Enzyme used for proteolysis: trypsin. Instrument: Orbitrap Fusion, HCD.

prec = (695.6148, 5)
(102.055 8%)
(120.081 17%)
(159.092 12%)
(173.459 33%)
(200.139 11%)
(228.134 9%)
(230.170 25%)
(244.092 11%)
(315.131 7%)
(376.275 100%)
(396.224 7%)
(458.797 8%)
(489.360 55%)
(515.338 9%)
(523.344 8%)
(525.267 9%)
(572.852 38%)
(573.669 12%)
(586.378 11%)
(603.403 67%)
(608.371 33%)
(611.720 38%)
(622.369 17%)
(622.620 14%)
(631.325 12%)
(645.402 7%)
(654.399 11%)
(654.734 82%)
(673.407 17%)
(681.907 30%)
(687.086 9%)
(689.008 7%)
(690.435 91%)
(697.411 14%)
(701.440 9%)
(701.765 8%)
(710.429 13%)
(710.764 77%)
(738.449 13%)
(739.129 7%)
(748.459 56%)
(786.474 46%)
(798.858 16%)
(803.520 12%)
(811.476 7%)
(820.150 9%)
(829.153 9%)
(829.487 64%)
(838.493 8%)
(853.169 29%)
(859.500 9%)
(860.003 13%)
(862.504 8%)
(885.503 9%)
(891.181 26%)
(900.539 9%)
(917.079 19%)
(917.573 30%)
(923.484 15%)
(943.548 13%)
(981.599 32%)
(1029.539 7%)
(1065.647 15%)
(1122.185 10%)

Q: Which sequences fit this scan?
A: [+229.1629]-K[+229.1629]ISELDAFLK[+229.1629]EPALNEANLSNLK[+229.1629] - high, 99%

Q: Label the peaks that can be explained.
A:
102.055: immonium E
120.081: immonium F
200.139: internal-LN-CO
228.134: internal-LN
230.170: intact tag
244.092: internal-NE
315.131: internal-NEA
376.275: y1
396.224: internal-PALN
458.797: b4++
489.360: y2
515.338: b5++
525.267: internal-PALNE
572.852: b6++
586.378: y3-NH3
603.403: y3
608.371: b7++
611.720: b10+++
654.734: b11+++
673.407: y4-NH3
681.907: b8++
687.086: b12+++
690.435: y4
710.764: b13+++
738.449: b9++
748.459: b14+++
786.474: b15+++
803.520: y5
829.487: b16+++
853.169: b17+++
891.181: b18+++
900.539: y6-NH3
917.079: b10++
917.573: b10++ isotope
981.599: b11++
1065.647: b13++
1122.185: b14++

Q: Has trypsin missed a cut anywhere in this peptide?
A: No cut occurred after K1 and K10, so the count is 2.

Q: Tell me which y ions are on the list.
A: y1, y2, y3, y4 and y5.

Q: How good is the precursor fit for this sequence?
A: A theoretical m/z of 695.6136 puts the error at +1.7 ppm.